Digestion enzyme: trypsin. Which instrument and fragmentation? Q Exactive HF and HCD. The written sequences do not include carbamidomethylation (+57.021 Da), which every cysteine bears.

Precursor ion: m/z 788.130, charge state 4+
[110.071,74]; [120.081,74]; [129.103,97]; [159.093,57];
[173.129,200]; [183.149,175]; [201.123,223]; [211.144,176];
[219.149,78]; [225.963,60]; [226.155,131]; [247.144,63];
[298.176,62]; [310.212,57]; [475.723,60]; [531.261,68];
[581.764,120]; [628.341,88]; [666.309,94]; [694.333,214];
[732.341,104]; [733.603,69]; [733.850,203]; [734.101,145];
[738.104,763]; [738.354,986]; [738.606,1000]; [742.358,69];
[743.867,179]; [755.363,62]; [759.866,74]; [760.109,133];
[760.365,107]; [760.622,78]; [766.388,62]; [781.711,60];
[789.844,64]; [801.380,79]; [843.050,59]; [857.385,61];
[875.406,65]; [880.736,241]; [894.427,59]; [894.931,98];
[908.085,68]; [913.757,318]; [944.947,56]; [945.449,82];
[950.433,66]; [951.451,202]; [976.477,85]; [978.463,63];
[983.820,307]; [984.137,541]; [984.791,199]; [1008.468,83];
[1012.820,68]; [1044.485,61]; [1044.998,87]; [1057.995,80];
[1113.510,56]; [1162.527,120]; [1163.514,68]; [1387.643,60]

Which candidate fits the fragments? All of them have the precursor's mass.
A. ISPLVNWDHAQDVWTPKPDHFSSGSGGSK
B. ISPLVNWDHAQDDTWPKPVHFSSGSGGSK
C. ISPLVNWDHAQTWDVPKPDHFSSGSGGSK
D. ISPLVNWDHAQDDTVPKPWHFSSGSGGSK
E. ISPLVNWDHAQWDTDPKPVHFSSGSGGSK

C fits best.

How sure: 0.99
Peak identities: 110.071 immonium H | 120.081 immonium F | 129.103 y1-H2O | 159.093 immonium W | 173.129 a2 | 201.123 b2 | 298.176 b3 | 310.212 internal PLV | 475.723 y10^2 | 581.764 y12^2 | 666.309 y8 | 694.333 y14^2 | 738.104 y27^4 | 738.354 y27^4+i | 738.606 y27^4+2i | 742.358 y21^3 | 743.867 y15^2 | 759.866 y28^4 | 801.380 y16^2 | 880.736 y24^3 | 894.427 y17^2 | 894.931 y17^2+i | 913.757 y25^3 | 944.947 y18^2 | 945.449 y18^2+i | 950.433 y10 | 951.451 y26^3 | 983.820 y27^3 | 1012.820 y28^3 | 1044.485 y20^2 | 1162.527 y12 | 1387.643 y14